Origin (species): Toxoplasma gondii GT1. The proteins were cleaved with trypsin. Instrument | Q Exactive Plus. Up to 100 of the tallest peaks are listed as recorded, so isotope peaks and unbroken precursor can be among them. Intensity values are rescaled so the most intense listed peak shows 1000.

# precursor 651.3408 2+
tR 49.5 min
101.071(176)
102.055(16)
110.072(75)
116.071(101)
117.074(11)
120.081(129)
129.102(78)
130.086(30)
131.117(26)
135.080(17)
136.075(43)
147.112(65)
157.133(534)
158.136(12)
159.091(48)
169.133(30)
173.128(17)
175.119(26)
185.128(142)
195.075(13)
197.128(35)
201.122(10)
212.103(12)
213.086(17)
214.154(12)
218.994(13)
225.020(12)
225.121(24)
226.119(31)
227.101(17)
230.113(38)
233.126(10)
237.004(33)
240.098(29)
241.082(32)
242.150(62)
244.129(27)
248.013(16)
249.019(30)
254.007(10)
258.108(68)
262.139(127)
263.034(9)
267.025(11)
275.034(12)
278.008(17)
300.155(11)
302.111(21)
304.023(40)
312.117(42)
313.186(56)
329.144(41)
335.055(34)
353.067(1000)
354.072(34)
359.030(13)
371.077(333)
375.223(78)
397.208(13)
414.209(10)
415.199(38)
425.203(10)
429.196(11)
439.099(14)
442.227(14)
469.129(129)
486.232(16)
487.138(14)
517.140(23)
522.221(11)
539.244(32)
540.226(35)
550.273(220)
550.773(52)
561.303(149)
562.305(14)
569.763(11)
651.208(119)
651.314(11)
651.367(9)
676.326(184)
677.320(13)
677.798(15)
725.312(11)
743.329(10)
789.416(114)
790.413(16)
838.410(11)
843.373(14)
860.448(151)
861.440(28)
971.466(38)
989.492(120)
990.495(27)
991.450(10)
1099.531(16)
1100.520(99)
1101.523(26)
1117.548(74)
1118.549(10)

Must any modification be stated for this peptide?
Modifications to report: none.

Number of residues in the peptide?
11 residues.

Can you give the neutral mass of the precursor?
1300.667 Da, obtained as 2 × (m/z − 1.00728).

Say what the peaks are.
  101.071 Q immonium
  102.055 E immonium
  129.102 y1-H2O
  130.086 y1-NH3
  147.112 y1
  157.133 a2
  158.136 a2 13C
  159.091 W immonium
  185.128 b2
  214.154 internal IQ-CO
  230.113 internal QE-CO
  240.098 internal QE-H2O
  242.150 internal IQ
  244.129 y2-H2O
  258.108 internal QE
  262.139 y2
  300.155 internal ALD
  302.111 internal DW
  313.186 b3
  329.144 internal QEA
  375.223 y3
  415.199 internal LDW
  425.203 b4-NH3
  429.196 internal EALD
  442.227 b4
  486.232 internal ALDW
  550.273 y9-H2O++
  550.773 y9-H2O++ 13C
  561.303 y4
  562.305 y4 13C
  676.326 y5
  789.416 y6
  790.413 y6 13C
  860.448 y7
  989.492 y8
  990.495 y8 13C
  1099.531 y9-H2O
  1100.520 y9-NH3
  1101.523 y9-NH3 13C
  1117.548 y9
  1118.549 y9 13C

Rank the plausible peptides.
1) AIQEALDWLDK (prob. 0.99)

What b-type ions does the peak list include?
b2, b3 and b4.

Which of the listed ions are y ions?
y1, y2, y3, y4, y5, y6, y7, y8 and y9.

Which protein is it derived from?
Heat shock protein HSP70 (TGGT1_273760, A0A125YP12), residues 575 to 585.

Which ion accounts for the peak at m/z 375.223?
The ion observed at m/z 375.223 is y3. It represents the last 3 residues (LDK), charge 1+.